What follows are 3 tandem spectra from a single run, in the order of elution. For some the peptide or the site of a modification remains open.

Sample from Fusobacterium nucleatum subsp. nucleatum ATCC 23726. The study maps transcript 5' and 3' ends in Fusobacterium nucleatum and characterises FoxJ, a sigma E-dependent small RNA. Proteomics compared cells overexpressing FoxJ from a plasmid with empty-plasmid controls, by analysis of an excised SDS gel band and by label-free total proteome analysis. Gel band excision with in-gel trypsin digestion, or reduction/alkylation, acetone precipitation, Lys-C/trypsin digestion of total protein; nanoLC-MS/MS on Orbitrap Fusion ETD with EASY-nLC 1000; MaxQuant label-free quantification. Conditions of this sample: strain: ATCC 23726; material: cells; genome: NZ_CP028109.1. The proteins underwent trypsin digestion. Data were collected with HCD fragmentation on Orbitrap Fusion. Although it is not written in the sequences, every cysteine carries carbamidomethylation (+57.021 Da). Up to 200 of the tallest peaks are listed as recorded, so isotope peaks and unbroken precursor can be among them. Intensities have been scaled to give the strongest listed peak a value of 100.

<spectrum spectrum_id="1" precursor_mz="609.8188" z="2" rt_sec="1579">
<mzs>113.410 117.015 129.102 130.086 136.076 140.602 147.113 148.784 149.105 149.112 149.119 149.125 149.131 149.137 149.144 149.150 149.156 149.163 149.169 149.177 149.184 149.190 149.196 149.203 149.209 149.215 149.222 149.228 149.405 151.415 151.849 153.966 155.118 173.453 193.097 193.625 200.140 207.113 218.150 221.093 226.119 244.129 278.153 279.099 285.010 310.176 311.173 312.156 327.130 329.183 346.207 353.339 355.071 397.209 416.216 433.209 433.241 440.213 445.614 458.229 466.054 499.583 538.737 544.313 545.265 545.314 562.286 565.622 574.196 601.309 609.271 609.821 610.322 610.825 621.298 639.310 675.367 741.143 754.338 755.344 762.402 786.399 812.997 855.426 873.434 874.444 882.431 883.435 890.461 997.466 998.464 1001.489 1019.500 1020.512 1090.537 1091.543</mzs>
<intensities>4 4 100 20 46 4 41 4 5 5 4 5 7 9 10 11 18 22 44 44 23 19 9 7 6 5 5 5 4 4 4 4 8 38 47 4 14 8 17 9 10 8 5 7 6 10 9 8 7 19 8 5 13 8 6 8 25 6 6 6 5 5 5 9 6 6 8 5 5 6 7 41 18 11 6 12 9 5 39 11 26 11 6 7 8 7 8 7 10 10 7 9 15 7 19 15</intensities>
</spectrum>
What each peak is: none made
Best match: unknown

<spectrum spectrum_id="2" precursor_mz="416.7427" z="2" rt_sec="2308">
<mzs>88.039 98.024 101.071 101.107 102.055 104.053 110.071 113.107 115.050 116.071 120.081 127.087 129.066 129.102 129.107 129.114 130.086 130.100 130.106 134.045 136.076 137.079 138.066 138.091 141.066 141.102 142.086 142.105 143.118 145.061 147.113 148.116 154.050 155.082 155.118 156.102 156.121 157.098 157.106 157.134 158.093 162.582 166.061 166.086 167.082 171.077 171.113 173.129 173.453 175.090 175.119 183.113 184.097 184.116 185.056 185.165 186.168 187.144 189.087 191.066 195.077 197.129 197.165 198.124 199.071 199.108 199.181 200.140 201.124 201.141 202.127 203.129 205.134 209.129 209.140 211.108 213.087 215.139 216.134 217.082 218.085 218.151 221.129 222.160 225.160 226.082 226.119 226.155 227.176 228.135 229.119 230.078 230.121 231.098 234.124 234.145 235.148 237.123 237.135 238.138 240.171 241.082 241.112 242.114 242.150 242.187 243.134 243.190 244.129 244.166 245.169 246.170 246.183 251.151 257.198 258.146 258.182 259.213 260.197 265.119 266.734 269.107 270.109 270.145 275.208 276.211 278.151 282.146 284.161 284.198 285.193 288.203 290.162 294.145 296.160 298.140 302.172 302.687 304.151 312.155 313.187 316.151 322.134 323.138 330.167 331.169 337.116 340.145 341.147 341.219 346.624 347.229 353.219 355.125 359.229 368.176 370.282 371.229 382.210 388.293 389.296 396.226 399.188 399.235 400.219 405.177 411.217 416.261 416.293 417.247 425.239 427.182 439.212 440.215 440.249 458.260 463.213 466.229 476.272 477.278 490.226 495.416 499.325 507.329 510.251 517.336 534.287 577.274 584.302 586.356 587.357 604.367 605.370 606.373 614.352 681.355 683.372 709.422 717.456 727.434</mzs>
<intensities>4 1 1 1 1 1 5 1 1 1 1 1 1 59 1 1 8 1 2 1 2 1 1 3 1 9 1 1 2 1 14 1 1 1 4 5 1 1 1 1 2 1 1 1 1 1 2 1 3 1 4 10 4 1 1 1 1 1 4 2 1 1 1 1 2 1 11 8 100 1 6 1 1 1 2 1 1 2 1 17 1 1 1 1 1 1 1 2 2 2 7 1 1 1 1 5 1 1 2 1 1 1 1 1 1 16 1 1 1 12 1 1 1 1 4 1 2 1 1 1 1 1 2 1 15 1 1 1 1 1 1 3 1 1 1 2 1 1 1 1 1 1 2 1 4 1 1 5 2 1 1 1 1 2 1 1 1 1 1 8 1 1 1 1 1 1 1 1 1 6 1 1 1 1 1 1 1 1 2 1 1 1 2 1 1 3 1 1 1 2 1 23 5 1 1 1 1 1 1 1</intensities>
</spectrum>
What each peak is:
mz,ion
201.124,a2
129.102,y1-H2O
604.367,y5
217.082,int SE
242.187,int LK
275.208,y2
147.113,y1
388.293,y3
130.086,y1-NH3
229.119,b2
202.127,a2 13C
605.370,y5 13C
330.167,int LSE
189.087,int SE-CO
257.198,y2-H2O
88.039,a1
517.336,y4
499.325,y4-H2O
298.140,b3-H2O
215.139,int EL-CO
199.071,int SE-H2O
258.182,y2-NH3
586.356,y5-H2O
102.055,imm E
312.155,int LSE-H2O
211.108,b2-H2O
101.107,imm K
458.260,int SELK
606.373,y5 13C2
243.190,int LK 13C
302.687,y5 2+
389.296,y3 13C
276.211,y2 13C
359.229,y6 2+
427.182,b4-H2O
148.116,y1 13C
230.121,b2 13C
243.134,int EL
370.282,y3-H2O
316.151,b3
331.169,int LSE 13C
218.085,int SE 13C
717.456,y6
587.357,y5-H2O 13C
371.229,int ELK
203.129,a2 13C2
353.219,int ELK-H2O
Best match: DLSELKK
Match confidence: high, 90%
Mods: none
Formula: C36H65N9O13

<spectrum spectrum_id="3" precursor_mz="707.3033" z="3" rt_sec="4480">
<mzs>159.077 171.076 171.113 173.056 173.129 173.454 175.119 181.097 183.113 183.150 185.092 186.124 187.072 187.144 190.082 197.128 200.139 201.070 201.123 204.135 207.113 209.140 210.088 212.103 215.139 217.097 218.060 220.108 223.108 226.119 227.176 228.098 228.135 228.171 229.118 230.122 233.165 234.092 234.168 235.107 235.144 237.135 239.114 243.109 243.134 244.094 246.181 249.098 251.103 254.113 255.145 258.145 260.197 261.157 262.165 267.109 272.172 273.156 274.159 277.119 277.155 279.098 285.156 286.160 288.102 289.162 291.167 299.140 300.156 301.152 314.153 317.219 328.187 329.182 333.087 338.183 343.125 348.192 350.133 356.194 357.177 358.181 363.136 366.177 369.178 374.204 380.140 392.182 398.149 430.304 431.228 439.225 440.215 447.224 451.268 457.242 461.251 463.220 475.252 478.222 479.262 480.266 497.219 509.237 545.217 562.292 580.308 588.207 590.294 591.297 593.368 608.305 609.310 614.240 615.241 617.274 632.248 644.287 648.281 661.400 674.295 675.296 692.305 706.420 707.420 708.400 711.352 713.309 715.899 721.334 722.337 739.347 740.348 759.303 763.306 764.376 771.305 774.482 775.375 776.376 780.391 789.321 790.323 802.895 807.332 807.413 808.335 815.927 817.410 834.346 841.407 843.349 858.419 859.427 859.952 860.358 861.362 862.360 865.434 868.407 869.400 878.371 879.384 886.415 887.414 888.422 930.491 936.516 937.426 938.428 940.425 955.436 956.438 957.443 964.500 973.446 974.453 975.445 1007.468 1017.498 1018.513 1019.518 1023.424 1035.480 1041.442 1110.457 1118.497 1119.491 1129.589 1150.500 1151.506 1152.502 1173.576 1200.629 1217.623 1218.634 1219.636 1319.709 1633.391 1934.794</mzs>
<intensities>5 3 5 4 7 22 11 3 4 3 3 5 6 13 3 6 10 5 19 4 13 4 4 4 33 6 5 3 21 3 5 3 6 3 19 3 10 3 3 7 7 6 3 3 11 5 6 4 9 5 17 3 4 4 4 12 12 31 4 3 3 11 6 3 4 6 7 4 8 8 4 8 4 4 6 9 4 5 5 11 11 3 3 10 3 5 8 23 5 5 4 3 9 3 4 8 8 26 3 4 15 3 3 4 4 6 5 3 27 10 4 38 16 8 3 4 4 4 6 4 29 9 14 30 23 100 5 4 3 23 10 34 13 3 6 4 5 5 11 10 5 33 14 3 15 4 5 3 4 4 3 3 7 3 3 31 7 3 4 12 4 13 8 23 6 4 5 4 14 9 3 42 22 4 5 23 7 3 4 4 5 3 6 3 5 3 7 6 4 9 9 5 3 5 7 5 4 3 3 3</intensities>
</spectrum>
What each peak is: none made
Best match: unknown